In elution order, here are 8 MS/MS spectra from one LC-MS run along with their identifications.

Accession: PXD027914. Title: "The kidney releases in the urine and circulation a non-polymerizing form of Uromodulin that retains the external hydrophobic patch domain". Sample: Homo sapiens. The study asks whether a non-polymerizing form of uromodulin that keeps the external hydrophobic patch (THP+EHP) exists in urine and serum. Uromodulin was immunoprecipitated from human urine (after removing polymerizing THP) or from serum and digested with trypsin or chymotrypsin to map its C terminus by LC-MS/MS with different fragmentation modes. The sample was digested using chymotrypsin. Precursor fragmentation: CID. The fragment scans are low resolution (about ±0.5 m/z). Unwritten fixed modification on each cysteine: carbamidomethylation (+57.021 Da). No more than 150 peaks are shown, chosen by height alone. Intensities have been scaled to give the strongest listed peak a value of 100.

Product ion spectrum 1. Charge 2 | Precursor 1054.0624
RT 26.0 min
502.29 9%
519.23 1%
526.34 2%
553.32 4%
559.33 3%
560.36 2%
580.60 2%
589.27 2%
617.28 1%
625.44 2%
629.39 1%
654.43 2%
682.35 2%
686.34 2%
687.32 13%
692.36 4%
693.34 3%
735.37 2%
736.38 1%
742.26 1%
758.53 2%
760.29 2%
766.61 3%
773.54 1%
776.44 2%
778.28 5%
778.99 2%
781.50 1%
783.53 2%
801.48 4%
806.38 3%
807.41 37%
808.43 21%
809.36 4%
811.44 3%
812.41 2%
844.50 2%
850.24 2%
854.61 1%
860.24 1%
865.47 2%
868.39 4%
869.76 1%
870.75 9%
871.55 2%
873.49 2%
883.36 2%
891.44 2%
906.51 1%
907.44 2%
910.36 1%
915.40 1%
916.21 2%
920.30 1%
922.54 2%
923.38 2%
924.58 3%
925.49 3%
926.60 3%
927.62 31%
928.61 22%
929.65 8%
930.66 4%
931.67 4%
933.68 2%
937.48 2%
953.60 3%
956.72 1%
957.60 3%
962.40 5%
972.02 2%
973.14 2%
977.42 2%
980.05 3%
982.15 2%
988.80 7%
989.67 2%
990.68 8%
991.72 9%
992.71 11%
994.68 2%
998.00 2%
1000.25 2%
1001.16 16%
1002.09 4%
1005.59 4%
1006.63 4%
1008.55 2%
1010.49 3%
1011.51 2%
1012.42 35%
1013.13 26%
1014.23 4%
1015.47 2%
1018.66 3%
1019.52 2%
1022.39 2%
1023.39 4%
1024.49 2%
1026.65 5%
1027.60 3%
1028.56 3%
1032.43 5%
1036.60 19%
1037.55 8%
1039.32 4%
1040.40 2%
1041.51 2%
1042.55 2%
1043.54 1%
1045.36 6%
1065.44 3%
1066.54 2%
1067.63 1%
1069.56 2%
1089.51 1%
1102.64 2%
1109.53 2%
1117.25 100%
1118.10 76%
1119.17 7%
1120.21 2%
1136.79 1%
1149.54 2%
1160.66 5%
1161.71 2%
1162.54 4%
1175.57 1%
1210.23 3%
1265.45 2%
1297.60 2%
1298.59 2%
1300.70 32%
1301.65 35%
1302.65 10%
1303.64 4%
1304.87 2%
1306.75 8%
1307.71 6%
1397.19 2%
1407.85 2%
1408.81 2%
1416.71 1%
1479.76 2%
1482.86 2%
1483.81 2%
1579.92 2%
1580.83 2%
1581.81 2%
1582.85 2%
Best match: AIGTGKTATPQQAQEVHEKL (0.90)
Calculated monoisotopic mass: 2106.1069 Da
Share of listed intensity explained: 4%
Protein's organism: Homo sapiens
Order not shown by the fragments: A1-A8, P10-Q11, A13-L20
Marked peaks: 801.48 [b9], 953.60 [y8], 1026.65 [b11], 1027.60 [b11 isotope], 1306.75 [y11], 1307.71 [y11 isotope], 1407.85 [y12], 1408.81 [y12 isotope]

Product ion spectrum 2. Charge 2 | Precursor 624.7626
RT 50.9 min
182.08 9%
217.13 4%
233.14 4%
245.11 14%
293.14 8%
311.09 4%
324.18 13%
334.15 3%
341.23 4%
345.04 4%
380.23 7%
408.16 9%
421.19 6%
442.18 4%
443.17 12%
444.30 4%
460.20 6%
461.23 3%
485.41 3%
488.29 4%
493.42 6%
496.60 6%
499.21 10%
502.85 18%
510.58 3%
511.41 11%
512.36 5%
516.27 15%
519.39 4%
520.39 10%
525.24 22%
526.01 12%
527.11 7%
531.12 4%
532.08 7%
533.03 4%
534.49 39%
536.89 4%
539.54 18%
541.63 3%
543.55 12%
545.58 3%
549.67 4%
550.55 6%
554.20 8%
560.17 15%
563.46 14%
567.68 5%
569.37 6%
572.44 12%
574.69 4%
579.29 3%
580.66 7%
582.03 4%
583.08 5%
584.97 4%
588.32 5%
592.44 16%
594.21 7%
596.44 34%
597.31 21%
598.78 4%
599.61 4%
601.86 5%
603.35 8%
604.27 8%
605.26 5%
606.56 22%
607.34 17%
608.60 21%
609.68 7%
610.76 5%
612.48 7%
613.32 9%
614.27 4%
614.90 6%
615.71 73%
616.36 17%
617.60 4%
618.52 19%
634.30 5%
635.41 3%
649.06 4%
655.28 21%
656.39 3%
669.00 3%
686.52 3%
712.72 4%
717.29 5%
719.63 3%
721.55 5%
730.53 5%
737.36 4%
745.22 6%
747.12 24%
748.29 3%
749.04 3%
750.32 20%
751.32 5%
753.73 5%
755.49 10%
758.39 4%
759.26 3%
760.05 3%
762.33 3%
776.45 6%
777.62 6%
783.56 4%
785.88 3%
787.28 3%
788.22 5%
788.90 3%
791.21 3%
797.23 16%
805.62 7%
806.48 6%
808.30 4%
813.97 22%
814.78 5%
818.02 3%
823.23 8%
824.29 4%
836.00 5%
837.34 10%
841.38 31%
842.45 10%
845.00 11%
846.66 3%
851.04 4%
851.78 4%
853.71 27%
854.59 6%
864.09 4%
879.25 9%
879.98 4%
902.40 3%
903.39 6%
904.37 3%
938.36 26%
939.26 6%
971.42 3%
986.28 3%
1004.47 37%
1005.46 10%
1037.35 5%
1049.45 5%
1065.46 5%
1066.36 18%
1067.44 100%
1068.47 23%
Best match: DEYWRSTEY (0.99)
Calculated monoisotopic mass: 1247.5095 Da
Share of listed intensity explained: 36%
Protein's organism: Homo sapiens
Order not shown by the fragments: D1-E2
Marked peaks: 182.08 [y1], 217.13 [a2], 245.11 [b2], 293.14 [y2-H2O], 311.09 [y2], 380.23 [a3], 408.16 [b3], 499.21 [y4], 502.85 [y7++], 534.49 [b8++], 594.21 [b4], 615.71 [prec-H2O++], 655.28 [y5], 656.39 [y5 isotope], 750.32 [b5], 751.32 [b5 isotope], 837.34 [b6], 841.38 [y6], 842.45 [y6 isotope], 938.36 [b7], 939.26 [b7 isotope], 1004.47 [y7], 1005.46 [y7 isotope], 1049.45 [b8-H2O], 1067.44 [b8], 1068.47 [b8 isotope]

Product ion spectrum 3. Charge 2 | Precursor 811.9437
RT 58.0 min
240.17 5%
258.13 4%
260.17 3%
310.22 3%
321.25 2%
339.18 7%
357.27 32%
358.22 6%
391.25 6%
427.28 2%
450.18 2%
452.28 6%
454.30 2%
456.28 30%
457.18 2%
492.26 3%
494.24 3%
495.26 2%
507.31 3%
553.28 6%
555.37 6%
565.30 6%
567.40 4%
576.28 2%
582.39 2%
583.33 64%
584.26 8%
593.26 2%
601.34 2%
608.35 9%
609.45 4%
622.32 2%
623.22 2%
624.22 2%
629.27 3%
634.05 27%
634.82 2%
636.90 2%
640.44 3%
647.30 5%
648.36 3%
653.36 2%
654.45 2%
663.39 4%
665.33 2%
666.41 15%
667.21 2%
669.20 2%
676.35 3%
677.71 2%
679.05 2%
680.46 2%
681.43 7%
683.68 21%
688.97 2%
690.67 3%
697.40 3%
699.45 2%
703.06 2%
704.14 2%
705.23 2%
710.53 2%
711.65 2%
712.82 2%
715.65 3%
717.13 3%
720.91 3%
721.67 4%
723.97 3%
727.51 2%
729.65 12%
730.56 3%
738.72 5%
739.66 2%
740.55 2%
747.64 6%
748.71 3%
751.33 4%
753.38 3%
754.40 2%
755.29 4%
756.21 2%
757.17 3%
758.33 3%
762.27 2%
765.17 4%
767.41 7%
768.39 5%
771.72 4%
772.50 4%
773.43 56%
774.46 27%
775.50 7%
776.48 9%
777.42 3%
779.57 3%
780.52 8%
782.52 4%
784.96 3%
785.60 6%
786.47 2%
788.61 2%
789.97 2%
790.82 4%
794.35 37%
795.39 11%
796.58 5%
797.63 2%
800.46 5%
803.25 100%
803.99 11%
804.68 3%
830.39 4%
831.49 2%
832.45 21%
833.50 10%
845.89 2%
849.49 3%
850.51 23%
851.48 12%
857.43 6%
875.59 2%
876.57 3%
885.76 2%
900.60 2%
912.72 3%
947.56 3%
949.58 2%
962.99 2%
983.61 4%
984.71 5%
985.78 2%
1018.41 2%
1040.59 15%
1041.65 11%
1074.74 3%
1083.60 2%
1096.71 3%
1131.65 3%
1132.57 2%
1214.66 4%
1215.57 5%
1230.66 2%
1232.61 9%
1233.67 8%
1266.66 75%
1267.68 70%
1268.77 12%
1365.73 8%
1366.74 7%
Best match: EKVPEGPIPPSTPKF (0.99)
Calculated monoisotopic mass: 1621.8716 Da
Share of listed intensity explained: 59%
Protein's organism: Homo sapiens
Order not shown by the fragments: E1-K2, P7-I8, P10-S11, P13-K14
Marked peaks: 240.17 [b2-H2O], 258.13 [b2], 339.18 [b3-H2O], 357.27 [b3], 358.22 [b3 isotope], 391.25 [y3], 454.30 [b4], 492.26 [y4], 555.37 [a5], 565.30 [b5-H2O], 583.33 [b5], 584.26 [b5 isotope], 622.32 [b6-H2O], 634.05 [y12++], 640.44 [b6], 676.35 [y6], 683.68 [y13++], 729.65 [b14++], 773.43 [y7], 774.46 [y7 isotope], 803.25 [prec-H2O++], 832.45 [b8-H2O], 850.51 [b8], 851.48 [b8 isotope], 947.56 [b9], 983.61 [y9], 1040.59 [y10], 1041.65 [y10 isotope], 1131.65 [b11], 1132.57 [b11 isotope], 1214.66 [b12-H2O], 1232.61 [b12], 1233.67 [b12 isotope], 1266.66 [y12], 1267.68 [y12 isotope], 1365.73 [y13], 1366.74 [y13 isotope]

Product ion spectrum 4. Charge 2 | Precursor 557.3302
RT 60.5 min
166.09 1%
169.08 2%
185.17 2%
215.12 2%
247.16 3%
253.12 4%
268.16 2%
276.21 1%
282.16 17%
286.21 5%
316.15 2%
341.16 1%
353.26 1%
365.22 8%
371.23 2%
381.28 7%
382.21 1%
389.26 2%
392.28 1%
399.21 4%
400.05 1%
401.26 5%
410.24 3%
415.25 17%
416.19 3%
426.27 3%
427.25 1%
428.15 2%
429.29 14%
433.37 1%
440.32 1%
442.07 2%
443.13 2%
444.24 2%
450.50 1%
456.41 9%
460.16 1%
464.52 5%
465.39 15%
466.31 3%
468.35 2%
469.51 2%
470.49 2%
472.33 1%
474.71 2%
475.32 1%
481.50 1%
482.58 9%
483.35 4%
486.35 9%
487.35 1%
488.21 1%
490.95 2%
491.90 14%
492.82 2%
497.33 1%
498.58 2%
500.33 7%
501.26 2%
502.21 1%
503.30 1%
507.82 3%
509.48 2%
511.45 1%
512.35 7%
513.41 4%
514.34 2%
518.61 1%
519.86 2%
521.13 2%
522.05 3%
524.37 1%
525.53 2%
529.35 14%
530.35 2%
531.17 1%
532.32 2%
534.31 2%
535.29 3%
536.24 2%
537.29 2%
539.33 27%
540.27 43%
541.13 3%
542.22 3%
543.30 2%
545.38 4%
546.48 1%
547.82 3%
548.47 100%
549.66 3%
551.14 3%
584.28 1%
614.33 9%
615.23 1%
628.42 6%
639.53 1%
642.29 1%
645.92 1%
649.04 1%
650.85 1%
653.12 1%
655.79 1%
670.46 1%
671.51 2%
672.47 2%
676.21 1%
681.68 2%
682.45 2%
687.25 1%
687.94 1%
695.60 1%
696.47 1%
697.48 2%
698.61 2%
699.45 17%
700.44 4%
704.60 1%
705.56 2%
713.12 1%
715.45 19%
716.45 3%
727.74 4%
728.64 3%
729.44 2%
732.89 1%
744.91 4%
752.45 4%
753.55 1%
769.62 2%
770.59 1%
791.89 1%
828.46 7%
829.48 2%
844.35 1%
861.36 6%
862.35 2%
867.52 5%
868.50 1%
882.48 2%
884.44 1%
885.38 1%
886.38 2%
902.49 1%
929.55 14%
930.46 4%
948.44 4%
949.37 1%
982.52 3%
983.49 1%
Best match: ALTLTKAPADL (0.99)
Calculated monoisotopic mass: 1112.6441 Da
Share of listed intensity explained: 46%
Protein's organism: Homo sapiens
Order not shown by the fragments: A1-L2, P8-A9
Marked peaks: 185.17 [b2], 247.16 [y2], 268.16 [b3-H2O], 286.21 [b3], 371.23 [a4], 381.28 [b4-H2O], 382.21 [b4-H2O isotope], 399.21 [b4], 400.05 [b4 isotope], 415.25 [y4], 416.19 [y4 isotope], 456.41 [y9-H2O++], 465.39 [y9++], 486.35 [y5], 487.35 [y5 isotope], 491.90 [b10++], 500.33 [b5], 501.26 [b5 isotope], 548.47 [prec-H2O++], 614.33 [y6], 615.23 [y6 isotope], 628.42 [b6], 699.45 [b7], 700.44 [b7 isotope], 715.45 [y7], 716.45 [y7 isotope], 828.46 [y8], 829.48 [y8 isotope], 867.52 [b9], 868.50 [b9 isotope], 929.55 [y9], 930.46 [y9 isotope], 982.52 [b10], 983.49 [b10 isotope]

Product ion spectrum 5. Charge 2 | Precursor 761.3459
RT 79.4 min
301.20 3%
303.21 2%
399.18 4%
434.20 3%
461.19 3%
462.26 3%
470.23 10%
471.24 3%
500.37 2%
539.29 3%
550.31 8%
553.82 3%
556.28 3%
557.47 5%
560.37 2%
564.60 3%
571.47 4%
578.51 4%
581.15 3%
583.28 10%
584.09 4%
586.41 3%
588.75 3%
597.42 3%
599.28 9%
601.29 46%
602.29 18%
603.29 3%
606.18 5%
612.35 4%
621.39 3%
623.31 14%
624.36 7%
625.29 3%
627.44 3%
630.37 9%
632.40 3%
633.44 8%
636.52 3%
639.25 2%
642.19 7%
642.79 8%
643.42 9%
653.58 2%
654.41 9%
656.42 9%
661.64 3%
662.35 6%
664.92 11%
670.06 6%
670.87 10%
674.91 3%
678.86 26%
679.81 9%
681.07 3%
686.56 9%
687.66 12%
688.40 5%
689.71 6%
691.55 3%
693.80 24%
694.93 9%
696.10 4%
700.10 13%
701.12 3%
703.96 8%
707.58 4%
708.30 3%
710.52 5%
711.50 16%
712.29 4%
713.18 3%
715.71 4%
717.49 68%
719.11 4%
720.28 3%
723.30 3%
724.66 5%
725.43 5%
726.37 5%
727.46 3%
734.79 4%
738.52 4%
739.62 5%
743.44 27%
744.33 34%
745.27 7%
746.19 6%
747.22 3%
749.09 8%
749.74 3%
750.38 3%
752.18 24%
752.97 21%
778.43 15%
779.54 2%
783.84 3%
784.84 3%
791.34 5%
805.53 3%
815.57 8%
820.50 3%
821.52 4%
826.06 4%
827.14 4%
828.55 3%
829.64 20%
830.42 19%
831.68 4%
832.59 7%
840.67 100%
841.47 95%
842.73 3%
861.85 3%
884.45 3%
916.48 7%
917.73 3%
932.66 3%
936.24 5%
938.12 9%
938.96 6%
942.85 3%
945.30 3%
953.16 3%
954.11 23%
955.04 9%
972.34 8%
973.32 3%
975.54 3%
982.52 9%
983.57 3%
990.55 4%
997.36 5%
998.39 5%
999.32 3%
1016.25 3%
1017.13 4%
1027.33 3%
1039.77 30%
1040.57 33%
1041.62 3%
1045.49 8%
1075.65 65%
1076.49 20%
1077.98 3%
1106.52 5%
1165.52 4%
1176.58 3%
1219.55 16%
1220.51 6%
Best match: DVMMETENRLHF (0.90)
Calculated monoisotopic mass: 1520.6752 Da
Share of listed intensity explained: 7%
Protein's organism: Homo sapiens
Order not shown by the fragments: T6-E7, N8-R9, H11-F12
Marked peaks: 303.21 [y2], 606.18 [b5], 654.41 [y10++], 686.56 [y5], 703.96 [y11++], 752.18 [prec-H2O++], 916.48 [y7], 1045.49 [y8], 1106.52 [b9], 1176.58 [y9], 1219.55 [b10], 1220.51 [b10 isotope]

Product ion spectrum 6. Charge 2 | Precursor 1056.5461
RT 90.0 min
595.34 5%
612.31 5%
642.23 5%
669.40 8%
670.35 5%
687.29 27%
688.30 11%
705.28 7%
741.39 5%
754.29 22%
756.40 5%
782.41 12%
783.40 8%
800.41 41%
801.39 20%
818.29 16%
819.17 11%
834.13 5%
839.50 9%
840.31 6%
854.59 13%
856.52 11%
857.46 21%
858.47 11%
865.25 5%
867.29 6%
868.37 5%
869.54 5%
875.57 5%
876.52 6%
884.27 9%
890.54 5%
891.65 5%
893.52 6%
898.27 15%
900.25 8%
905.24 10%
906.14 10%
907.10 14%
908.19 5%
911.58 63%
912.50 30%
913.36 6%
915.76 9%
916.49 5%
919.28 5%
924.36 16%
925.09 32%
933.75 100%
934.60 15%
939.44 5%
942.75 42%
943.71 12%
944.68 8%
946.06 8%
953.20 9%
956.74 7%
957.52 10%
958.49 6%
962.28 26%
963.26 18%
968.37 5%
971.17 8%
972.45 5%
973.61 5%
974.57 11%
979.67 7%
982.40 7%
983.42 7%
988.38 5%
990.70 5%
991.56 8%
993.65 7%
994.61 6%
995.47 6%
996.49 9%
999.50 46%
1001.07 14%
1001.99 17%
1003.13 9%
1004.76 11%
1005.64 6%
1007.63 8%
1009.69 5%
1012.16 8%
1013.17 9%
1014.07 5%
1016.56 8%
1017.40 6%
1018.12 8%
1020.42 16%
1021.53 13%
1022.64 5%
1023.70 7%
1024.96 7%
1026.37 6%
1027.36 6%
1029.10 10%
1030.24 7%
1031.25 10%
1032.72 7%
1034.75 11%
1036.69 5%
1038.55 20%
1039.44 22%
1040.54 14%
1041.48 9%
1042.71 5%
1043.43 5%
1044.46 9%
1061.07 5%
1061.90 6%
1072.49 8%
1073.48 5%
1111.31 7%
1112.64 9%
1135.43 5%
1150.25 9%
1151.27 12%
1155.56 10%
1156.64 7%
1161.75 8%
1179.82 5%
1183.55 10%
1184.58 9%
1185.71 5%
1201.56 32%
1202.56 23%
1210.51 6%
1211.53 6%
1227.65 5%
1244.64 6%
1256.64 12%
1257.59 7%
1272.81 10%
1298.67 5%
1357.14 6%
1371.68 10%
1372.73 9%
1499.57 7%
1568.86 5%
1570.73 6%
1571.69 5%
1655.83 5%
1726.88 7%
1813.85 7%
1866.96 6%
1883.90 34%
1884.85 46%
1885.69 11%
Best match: TVLVEAQDTDEPRLSASAPL (0.99)
Calculated monoisotopic mass: 2111.0746 Da
Share of listed intensity explained: 26%
Protein's organism: Homo sapiens
Order not shown by the fragments: T1-L3, V4-E5, A6-Q7, R13-A18, P19-L20
Marked peaks: 595.34 [b6-H2O], 741.39 [b7], 839.50 [b8-NH3], 856.52 [b8], 893.52 [y9-H2O], 900.25 [y17++], 911.58 [y9], 912.50 [y9 isotope], 939.44 [b9-H2O], 942.75 [b18++], 957.52 [b9], 958.49 [b9 isotope], 1072.49 [b10], 1073.48 [b10 isotope], 1155.56 [y11], 1156.64 [y11 isotope], 1183.55 [b11-H2O], 1201.56 [b11], 1202.56 [b11 isotope], 1256.64 [y12], 1257.59 [y12 isotope], 1298.67 [b12], 1371.68 [y13], 1372.73 [y13 isotope], 1570.73 [y15], 1571.69 [y15 isotope], 1866.96 [b18-NH3], 1883.90 [b18], 1884.85 [b18 isotope]

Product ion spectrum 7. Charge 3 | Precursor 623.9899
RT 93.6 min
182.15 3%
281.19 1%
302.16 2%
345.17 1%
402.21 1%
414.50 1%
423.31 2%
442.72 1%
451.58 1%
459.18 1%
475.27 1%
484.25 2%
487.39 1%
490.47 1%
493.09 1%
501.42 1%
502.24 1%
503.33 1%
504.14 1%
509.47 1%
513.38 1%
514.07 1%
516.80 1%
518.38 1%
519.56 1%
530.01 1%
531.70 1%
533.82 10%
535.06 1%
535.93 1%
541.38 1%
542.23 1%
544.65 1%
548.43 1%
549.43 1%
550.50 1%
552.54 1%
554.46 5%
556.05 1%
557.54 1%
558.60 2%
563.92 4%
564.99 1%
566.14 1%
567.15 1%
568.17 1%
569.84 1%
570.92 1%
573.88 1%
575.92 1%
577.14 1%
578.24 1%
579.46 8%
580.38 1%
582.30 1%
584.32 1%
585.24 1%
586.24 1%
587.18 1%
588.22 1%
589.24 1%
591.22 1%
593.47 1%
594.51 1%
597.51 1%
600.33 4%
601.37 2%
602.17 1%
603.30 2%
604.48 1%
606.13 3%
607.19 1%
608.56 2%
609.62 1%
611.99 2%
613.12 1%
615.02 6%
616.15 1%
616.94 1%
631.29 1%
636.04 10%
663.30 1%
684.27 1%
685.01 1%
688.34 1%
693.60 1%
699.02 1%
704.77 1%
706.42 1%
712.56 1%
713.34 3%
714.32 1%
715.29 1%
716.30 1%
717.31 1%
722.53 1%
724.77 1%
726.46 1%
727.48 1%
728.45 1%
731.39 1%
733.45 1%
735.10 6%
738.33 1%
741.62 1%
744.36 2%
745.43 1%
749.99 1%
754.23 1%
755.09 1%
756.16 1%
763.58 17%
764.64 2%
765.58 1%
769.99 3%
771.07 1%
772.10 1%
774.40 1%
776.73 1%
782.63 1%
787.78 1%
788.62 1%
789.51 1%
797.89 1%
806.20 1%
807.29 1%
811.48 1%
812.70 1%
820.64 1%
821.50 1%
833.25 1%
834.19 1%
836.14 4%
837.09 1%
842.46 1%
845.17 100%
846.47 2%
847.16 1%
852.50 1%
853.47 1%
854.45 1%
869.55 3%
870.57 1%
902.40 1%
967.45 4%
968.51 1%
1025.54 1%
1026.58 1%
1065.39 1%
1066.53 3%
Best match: KNCIDITGVRLPTGYY (0.99)
Calculated monoisotopic mass: 1868.9455 Da
Share of listed intensity explained: 54%
Protein's organism: Homo sapiens
Order not shown by the fragments: K1-V9, P12-T13
Marked peaks: 182.15 [y1], 579.46 [b10++], 600.33 [y5], 601.37 [y5 isotope], 603.30 [a5], 636.04 [b11++], 713.34 [y6], 714.32 [y6 isotope], 735.10 [b13++], 763.58 [b14++], 836.14 [b15-H2O++], 845.17 [b15++], 869.55 [y7], 870.57 [y7 isotope]

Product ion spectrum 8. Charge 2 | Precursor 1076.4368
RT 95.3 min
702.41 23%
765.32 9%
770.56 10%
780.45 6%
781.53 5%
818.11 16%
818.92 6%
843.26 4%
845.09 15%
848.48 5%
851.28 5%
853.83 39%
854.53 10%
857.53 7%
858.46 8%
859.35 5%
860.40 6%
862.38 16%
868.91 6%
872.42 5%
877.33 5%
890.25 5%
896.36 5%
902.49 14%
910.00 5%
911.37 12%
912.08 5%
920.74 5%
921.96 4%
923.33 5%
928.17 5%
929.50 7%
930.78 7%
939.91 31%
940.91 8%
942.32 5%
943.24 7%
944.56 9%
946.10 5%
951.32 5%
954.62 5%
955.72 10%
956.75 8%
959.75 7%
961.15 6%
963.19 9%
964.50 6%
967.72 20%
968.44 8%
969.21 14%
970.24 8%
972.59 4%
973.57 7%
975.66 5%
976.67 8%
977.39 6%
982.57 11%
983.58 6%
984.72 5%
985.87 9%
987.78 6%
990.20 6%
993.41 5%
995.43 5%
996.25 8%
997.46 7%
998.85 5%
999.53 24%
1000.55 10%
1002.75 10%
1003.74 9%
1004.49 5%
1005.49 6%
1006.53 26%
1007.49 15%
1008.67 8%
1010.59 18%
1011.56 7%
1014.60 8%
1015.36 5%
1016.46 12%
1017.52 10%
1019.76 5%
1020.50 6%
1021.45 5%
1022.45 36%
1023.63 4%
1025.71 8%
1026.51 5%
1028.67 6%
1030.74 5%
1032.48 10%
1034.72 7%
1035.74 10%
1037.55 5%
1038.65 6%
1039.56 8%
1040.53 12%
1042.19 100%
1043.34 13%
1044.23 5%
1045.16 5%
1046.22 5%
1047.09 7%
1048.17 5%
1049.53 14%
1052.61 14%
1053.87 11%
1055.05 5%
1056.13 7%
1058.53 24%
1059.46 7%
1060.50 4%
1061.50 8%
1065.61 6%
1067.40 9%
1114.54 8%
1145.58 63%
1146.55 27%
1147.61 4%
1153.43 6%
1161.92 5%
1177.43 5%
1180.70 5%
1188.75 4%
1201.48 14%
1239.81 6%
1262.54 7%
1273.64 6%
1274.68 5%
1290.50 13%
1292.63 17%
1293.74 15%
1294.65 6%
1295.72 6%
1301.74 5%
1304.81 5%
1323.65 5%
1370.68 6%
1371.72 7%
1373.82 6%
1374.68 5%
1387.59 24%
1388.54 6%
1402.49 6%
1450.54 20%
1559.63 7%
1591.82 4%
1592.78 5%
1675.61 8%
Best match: SWGDFGDWSDHCPKGACGL (0.99)
Calculated monoisotopic mass: 2150.8575 Da
Share of listed intensity explained: 20%
Protein's organism: Homo sapiens
Order not shown by the fragments: S1-W2, G6-D7, P13-K14, G15-L19
Marked peaks: 702.41 [y7], 765.32 [b7], 853.83 [y15++], 862.38 [y8], 902.49 [b16++ or y16-H2O++], 911.37 [y16++], 939.91 [y17++], 951.32 [b8], 999.53 [y9], 1000.55 [y9 isotope], 1067.40 [prec-H2O++], 1114.54 [y10], 1153.43 [b10], 1201.48 [y11], 1290.50 [b11], 1387.59 [y12], 1388.54 [y12 isotope], 1450.54 [b12], 1559.63 [y14], 1675.61 [b14]